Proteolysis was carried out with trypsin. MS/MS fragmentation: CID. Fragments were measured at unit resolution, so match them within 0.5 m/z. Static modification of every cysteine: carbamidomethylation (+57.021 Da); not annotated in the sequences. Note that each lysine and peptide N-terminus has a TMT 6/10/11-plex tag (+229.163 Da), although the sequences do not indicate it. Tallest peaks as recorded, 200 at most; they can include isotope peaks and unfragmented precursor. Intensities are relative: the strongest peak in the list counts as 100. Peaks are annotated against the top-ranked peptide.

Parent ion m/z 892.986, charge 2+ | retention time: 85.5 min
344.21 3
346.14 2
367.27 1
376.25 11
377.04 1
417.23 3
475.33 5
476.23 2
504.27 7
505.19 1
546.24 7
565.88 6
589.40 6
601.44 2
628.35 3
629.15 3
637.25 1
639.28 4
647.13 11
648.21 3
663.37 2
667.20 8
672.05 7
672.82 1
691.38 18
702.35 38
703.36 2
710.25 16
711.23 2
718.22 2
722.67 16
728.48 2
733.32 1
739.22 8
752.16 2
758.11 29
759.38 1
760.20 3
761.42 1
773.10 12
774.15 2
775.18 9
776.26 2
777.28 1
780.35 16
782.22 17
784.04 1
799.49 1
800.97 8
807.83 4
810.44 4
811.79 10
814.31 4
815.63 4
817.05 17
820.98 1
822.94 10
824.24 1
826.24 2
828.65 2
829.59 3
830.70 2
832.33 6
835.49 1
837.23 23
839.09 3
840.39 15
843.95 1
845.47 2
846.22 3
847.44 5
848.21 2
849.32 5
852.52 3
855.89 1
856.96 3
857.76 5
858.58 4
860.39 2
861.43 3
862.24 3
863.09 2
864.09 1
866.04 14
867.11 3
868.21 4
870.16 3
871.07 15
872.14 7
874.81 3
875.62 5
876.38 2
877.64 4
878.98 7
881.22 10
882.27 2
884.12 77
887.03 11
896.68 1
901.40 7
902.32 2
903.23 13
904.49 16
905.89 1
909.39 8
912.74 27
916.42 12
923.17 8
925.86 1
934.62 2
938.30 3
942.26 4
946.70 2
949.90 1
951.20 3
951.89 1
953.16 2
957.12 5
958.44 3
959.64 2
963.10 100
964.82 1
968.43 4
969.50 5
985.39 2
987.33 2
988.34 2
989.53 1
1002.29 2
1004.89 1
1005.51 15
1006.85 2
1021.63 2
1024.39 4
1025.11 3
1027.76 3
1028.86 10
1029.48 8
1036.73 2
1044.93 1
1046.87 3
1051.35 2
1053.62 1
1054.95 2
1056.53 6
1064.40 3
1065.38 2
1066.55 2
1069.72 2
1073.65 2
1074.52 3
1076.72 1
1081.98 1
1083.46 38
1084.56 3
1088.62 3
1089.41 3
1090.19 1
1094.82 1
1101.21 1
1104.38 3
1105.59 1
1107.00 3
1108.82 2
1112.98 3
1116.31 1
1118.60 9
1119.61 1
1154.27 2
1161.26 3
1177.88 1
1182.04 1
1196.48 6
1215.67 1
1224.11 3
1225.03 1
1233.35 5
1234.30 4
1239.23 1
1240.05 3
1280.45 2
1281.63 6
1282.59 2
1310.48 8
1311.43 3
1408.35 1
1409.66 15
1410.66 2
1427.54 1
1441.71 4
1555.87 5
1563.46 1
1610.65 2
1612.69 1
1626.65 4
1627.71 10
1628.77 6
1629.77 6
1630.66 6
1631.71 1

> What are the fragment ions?
376.25,y1 +K
475.33,y2 +V
589.40,y3 +N
702.35,y4 +L
904.49,y6 +SD
1005.51,y7 +T
1118.60,y8 +L
1281.63,y9 +Y
1441.71,y10 +C
344.21,b1 +N
504.27,b2 +C
667.20,b3 +Y
780.35,b4 +L
968.43,b6 +TS
1083.46,b7 +D
1196.48,b8 +L
1409.66,b10 +NV
639.28,a3
884.12,prec-H2O 2+
505.19,b2 13C
703.36,y4 13C
1084.56,b7 13C
1119.61,y8 13C
1282.59,y9 13C
1410.66,b10 13C

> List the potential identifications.
NCYLTSDLNVK
Match confidence: very strong

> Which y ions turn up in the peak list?
y1, y2, y3, y4, y6, y7, y8, y9 and y10.

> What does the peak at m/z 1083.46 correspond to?
The signal at m/z 1083.46 is annotated b7: the first 7 residues (NCYLTSD), charge 1+.

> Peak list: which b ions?
b1, b2, b3, b4, b6, b7, b8 and b10.

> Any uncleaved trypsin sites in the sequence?
No.